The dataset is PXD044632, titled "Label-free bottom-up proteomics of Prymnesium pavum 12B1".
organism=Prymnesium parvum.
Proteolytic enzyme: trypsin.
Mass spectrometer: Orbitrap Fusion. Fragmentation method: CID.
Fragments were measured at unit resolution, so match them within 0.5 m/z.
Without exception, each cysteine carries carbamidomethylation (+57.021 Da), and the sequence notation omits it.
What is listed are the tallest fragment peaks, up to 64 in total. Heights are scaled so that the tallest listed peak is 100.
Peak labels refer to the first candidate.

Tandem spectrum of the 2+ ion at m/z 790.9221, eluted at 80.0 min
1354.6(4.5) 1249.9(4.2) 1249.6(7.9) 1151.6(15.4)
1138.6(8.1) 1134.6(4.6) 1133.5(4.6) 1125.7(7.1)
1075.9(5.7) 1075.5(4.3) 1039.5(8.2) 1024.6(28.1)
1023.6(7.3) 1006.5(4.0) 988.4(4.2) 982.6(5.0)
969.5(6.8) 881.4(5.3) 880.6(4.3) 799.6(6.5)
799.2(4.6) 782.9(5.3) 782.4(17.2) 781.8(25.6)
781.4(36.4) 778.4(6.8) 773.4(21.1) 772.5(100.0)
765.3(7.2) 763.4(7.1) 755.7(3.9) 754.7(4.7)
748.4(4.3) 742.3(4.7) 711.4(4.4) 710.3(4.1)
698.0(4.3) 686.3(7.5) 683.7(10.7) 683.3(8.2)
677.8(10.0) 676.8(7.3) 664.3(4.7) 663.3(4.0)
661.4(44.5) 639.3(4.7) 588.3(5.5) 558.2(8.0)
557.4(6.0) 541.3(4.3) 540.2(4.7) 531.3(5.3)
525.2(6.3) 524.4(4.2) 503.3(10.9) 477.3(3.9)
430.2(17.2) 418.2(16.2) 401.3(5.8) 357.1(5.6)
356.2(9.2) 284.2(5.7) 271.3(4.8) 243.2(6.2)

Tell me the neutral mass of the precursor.
The calculation (m/z − 1.00728) × 2 returns 1579.830 Da.

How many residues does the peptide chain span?
The peptide is 13 residues long.

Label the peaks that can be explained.
y8 = 1024.6; precursor-H2O++ = 781.8; y3 = 430.2; b10 = 1151.6; y11++ = 677.8; y9 = 1138.6; y4 = 558.2; y10-H2O = 1249.6; y5 = 686.3; b9 = 1023.6; b7-NH3 = 765.3; y6 = 799.6; b5 = 557.4; b5-NH3 = 540.2; b10-H2O = 1133.5; y11 = 1354.6

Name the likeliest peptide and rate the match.
LLSENPQLQQPWK (confidence 99%)

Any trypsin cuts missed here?
No missed cleavages.

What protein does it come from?
Intron-binding protein aquarius (AB1Y20_013823, A0AB34IEC0), residues 250 to 262.

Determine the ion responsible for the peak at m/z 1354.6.
Ion y11 is the peak at m/z 1354.6: the last 11 residues (SENPQLQQPWK), charge 1+.

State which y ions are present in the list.
y3, y4, y5, y6, y8, y9 and y11.